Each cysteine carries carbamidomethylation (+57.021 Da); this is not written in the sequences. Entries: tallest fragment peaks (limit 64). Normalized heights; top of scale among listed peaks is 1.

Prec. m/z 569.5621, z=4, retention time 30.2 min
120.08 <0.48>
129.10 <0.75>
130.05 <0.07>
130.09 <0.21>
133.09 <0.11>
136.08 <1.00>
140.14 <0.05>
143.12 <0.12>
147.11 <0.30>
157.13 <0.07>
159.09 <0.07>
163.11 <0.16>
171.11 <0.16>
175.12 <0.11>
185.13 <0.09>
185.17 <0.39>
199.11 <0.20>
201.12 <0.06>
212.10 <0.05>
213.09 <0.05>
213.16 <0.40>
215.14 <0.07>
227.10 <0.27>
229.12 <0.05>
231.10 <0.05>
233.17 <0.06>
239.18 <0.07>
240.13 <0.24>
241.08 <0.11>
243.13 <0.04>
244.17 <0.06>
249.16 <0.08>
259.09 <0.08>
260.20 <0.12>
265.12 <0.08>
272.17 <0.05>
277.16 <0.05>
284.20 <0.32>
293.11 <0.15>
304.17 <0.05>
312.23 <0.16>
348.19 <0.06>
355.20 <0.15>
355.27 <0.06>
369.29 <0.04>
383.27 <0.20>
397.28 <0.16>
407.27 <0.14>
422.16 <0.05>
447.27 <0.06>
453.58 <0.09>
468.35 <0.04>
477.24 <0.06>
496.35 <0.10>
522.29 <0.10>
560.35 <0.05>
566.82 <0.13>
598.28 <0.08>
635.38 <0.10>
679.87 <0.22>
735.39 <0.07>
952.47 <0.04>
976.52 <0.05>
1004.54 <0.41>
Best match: VLVALYEEPEKPNSALDFLK
Posterior probability: 99%
Could also be: none
Modified residues: none; Elemental formula: C106H167N23O32; Theoretical neutral mass: 2274.2148 Da; Error: +2.0 ppm; Share of listed intensity explained: 84%; From protein: c-Myc-binding protein (MYCBP, Q99417); Location: 30-49; Species: Homo sapiens; Measured neutral mass: 2274.219 Da; Order not shown by the fragments: V1-L2, Y6-E8, P9-E10, P12-A15
Peaks accounted for:
  147.11 y1
  260.20 y2
  407.27 y3
  522.29 y4
  635.38 y5
  1004.54 y9
  566.82 y10^2
  679.87 y12^2
  453.58 y12^3
  213.16 b2
  312.23 b3
  383.27 b4
  496.35 b5
  129.10 y1-18
  130.09 y1-17
  735.39 y13-18^2
  185.17 a2
  355.27 a4
  468.35 a5
  143.12 internal VA-28
  157.13 internal AL-28
  171.11 internal VA
  185.13 internal AL
  199.11 internal EP-28
  201.12 internal LD-28
  212.10 internal PN
  227.10 internal EP
  229.12 internal LD
  231.10 internal EE-28
  241.08 internal EE-18
  249.16 internal LY-28
  259.09 internal EE
  265.12 internal YE-28
  277.16 internal LY
  284.20 internal LVA
  293.11 internal YE
  348.19 internal ALY
  355.20 internal PEK
  397.28 internal LVAL
  422.16 internal YEE
  477.24 internal ALYE
  598.28 internal PNSALD
  120.08 immonium F
  136.08 immonium Y

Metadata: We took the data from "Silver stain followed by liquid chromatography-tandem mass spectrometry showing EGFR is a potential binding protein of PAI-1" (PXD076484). Sample source (organism): Homo sapiens. The sample: strain: Panc-1; material: pancreatic ductal adenocarcinoma cells; treatment: pull-down with bait Flag-PAI-1; extract: anti-Flag immunoprecipitate. Enzymatic digestion was performed using trypsin. Fragmentation was carried out by HCD, with Q Exactive Plus as the instrument.